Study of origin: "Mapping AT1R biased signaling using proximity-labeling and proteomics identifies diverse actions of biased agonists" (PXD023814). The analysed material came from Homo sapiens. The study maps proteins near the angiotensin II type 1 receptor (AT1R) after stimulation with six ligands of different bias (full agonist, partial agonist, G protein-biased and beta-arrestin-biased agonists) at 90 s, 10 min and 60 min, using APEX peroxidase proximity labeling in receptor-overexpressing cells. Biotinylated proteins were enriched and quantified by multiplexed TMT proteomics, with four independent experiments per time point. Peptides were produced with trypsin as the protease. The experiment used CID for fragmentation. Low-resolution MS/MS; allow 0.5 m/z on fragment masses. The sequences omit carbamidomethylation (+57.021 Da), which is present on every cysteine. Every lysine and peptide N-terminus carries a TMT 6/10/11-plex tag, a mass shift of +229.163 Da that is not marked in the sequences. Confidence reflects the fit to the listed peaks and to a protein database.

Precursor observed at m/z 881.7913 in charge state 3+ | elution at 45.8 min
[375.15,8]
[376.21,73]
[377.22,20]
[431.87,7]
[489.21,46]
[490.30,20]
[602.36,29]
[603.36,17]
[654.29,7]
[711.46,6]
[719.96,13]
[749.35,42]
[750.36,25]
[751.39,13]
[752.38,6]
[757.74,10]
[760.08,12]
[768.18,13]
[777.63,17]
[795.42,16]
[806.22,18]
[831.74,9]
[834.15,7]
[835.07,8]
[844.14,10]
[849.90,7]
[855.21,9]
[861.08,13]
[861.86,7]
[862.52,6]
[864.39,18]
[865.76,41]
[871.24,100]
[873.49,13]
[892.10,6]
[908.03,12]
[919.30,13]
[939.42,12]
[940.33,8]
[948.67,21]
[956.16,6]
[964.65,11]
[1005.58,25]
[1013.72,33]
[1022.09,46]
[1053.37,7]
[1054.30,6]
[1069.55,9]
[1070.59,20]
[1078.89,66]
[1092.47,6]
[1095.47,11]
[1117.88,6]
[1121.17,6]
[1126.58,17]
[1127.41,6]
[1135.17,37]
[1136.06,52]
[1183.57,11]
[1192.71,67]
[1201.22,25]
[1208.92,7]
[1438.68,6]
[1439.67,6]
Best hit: QYINEVLDFMADM[Oxidation]HTLTK
Confidence: likely, 65%
Competing matches: QYINEVLDFM[Oxidation]ADMHTLTK (unlikely, 20%)
The site of the modification is ambiguous.
From protein: Protein unc-79 homolog (UNC79, Q9P2D8)
Location: 2323-2340
Observed mass: 2642.352 Da
Identified fragments under the best match: {"y1": 376.21, "y9^3": 431.87, "y14^2": 948.67, "y15^2": 1005.58, "b11^2": 777.63, "y10-18^2": 711.46, "y1+i": 377.22}